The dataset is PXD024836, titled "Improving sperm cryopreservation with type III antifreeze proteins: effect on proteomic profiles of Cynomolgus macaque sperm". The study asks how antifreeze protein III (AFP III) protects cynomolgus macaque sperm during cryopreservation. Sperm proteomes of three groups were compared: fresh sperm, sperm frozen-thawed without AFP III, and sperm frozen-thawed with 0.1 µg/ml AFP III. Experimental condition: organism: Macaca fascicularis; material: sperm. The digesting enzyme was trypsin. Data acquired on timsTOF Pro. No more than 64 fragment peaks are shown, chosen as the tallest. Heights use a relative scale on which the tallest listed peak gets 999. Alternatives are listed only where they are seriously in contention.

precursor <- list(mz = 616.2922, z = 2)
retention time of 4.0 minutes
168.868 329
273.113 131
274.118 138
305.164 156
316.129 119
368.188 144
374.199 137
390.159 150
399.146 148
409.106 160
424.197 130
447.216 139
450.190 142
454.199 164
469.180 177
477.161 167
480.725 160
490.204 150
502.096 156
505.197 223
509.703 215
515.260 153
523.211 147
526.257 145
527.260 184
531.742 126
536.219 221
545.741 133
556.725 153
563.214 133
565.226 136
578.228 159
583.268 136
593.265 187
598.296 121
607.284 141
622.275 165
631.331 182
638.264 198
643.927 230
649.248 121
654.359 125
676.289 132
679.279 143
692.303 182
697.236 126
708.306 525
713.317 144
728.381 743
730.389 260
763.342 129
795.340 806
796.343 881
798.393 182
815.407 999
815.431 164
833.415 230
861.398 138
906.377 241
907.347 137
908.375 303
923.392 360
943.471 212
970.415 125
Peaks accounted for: 631.331 y6, 728.381 y7 +P, 815.431 y8 +S, 943.471 y9 +Q, 798.393 y8-NH3, 970.415 b11-H2O, 607.284 precursor-H2O++
Likeliest peptide: SGSGQSPTQGTPK
Match confidence: leaning
Neutral mass: 1230.570 Da